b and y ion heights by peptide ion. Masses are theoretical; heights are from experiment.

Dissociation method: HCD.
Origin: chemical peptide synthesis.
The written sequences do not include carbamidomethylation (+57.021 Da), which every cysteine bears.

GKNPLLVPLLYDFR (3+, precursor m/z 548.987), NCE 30
923.50 (1.00) <y_7>
713.36 (0.79) <y_5>
623.39 (0.76) <b_6>
722.46 (0.70) <b_7>
462.25 (0.69) <y_7^2>
322.19 (0.57) <y_2>
600.28 (0.46) <y_4>
826.45 (0.36) <y_6>
510.30 (0.11) <b_5>
300.17 (0.09) <b_3>
437.21 (0.09) <y_3>
932.59 (0.09) <b_9>
410.26 (0.07) <b_8^2>
312.20 (0.06) <b_6^2>
361.73 (0.05) <b_7^2>
175.12 (0.04) <y_1>
357.18 (0.02) <y_5^2>
1022.57 (0.02) <y_8>

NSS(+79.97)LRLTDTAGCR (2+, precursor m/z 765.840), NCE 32
564.26 (1.00) <y_5>
581.80 (0.64) <y_10^2>
893.41 (0.27) <y_8>
525.26 (0.17) <y_9^2>
175.12 (0.15) <y_1>
780.33 (0.14) <y_7>
679.28 (0.09) <y_6>
202.08 (0.08) <b_2>
665.30 (0.07) <y_11^2>
392.17 (0.05) <y_3>
463.21 (0.05) <y_4>
967.42 (0.04) <b_8>
484.22 (0.03) <b_8^2>

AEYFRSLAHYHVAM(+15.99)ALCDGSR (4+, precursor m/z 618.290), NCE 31
594.23 (1.00) <y_5>
564.94 (0.43) <b_14^3>
688.33 (0.41) <b_11^2>
319.17 (0.39) <y_3>
846.90 (0.32) <b_14^2>
434.20 (0.28) <y_4>
773.38 (0.28) <b_13^2>
882.42 (0.26) <b_15^2>
515.92 (0.18) <b_13^3>
737.86 (0.18) <b_12^2>
707.31 (0.14) <y_6>
778.35 (0.12) <y_7>
201.09 (0.09) <b_2>
175.12 (0.08) <y_1>
757.36 (0.07) <y_19^3>
297.62 (0.06) <y_5^2>
492.25 (0.05) <b_12^3>
538.27 (0.05) <b_9^2>
619.80 (0.05) <b_10^2>
938.47 (0.05) <b_8>
1238.60 (0.05) <b_10>
588.62 (0.04) <b_15^3>
1075.53 (0.04) <b_9>
354.16 (0.03) <y_6^2>
459.22 (0.03) <b_11^3>
938.96 (0.03) <b_16^2>
262.15 (0.02) <y_2>
616.78 (0.02) <y_11^2>
766.84 (0.02) <y_13^2>
800.37 (0.02) <y_20^3>
867.44 (0.02) <b_7>
667.32 (0.01) <b_5>
754.35 (0.01) <b_6>
996.42 (0.01) <y_9>
1095.49 (0.01) <y_10>

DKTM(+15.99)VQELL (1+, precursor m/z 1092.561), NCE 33
591.28 (1.00) <b_5>
492.21 (0.97) <b_4>
848.38 (0.69) <b_7>
961.47 (0.55) <b_8>
719.34 (0.51) <b_6>
244.13 (0.48) <b_2>
345.18 (0.45) <b_3>
977.53 (0.24) <y_8>
502.29 (0.16) <y_4>
245.19 (0.11) <y_2>
132.10 (0.05) <y_1>
374.23 (0.05) <y_3>